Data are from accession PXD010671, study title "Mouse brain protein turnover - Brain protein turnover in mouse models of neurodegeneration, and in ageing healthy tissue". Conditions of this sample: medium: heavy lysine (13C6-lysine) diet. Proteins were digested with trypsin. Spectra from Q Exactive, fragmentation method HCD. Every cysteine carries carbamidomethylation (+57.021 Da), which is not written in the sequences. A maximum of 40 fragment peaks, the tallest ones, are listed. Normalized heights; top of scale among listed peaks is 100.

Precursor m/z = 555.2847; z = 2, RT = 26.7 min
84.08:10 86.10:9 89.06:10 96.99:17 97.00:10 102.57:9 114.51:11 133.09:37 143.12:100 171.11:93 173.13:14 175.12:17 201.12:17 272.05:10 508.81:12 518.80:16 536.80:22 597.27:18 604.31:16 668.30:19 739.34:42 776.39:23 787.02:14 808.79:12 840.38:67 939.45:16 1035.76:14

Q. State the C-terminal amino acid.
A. R = arginine.

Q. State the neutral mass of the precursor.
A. 1108.555 Da, which is the difference m/z − 1.00728 multiplied by 2.

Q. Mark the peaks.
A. 175.12 y1 +R, 597.27 y5, 668.30 y6 +A, 739.34 y7 +A, 840.38 y8 +T, 939.45 y9 +V, 171.11 b2 +AV, 604.31 y6-CH4SO, 776.39 y8-CH4SO, 143.12 a2, 173.13 VT-CO internal, 201.12 VT internal

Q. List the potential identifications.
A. {"AVVTAATM[Oxidation]SSR": "99%"}

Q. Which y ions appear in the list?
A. y1, y5, y6, y7, y8 and y9.

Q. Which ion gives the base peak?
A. That's a2 at m/z 143.12, in other words the first 2 residues (AV), charge 1+, minus CO.